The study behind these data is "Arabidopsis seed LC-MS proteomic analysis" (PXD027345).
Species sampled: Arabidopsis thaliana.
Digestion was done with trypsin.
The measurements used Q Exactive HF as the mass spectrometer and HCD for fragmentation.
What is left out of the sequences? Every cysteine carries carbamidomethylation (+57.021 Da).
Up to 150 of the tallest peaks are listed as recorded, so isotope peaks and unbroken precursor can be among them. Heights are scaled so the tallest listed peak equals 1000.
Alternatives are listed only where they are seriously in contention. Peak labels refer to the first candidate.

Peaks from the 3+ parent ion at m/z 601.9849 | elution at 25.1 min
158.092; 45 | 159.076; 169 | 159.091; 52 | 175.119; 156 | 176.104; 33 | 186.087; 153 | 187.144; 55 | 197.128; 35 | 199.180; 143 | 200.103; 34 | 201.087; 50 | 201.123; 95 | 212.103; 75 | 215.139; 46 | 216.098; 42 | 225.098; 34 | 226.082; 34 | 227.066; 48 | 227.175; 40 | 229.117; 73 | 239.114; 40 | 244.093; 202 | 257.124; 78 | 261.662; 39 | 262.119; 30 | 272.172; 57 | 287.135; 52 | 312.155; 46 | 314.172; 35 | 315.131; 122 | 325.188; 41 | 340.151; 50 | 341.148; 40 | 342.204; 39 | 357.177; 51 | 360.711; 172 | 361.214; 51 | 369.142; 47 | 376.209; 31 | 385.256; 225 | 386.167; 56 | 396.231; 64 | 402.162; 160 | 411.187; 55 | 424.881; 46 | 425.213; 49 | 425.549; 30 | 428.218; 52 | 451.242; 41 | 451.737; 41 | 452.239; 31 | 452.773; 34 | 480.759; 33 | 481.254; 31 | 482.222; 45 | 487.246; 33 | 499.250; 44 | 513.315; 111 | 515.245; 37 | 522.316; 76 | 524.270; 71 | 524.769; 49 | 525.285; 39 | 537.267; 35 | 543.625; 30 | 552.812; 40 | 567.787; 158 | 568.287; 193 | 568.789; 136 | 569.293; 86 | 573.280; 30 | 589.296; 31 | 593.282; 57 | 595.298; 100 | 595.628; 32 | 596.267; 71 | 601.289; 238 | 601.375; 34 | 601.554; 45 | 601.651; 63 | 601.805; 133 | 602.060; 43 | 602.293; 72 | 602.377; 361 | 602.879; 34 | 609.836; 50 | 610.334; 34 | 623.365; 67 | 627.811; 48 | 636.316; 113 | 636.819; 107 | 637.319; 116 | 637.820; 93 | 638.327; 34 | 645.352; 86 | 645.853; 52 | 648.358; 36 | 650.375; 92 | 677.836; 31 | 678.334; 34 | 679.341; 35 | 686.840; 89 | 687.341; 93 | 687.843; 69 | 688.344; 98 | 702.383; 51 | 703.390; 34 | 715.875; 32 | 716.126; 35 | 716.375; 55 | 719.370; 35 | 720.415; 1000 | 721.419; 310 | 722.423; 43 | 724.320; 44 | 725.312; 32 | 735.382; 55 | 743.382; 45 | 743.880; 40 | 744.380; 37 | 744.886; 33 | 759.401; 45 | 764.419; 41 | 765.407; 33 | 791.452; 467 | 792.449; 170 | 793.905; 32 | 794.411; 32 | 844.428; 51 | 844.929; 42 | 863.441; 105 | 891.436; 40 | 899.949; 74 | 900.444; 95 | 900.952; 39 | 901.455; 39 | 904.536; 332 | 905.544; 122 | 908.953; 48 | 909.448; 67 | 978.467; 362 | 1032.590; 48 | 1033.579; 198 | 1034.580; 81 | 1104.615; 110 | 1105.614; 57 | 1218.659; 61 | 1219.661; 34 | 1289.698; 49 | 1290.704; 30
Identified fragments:
158.09: y1-NH3
159.08: b2
175.12: y1
186.09: int. AN
200.10: int. AQ
201.09: int. AE
201.12: int. DI-CO
216.10: int. QD-CO
229.12: int. DI
239.11: int. TH
244.09: int. QD
257.12: int. ANA
261.66: y4 2+
287.14: b3
314.17: int. AEL
315.13: int. AQD
357.18: int. QDI
360.71: y6 2+
361.21: y6 2+ iso1
385.26: y3
386.17: int. ANAE
396.23: y7 2+
402.16: b4
428.22: int. AQDI
452.77: y8 2+
515.25: b5
522.32: y4
552.81: y10 2+
609.84: y11 2+
610.33: y11 2+ iso1
623.37: y5
645.35: y12 2+
645.85: y12 2+ iso1
720.42: y6
721.42: y6 iso1
722.42: y6 iso2
759.40: y14 2+
791.45: y7
792.45: y7 iso1
904.54: y8
905.54: y8 iso1
1033.58: y9
1034.58: y9 iso1
1104.62: y10
1105.61: y10 iso1
1218.66: y11
1219.66: y11 iso1
1289.70: y12
1290.70: y12 iso1
Peptide: SAQDIANAELAPTHPIR
Probability correct: 0.99
Molecular formula: C77H126N24O26
Calculated monoisotopic mass: 1802.9275 Da
Intensity explained: 47%
Bonds covered: 14 of 16
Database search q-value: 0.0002
Observed mass: 1802.933 Da
Stretches of unproven order: S1-A2, P15-I16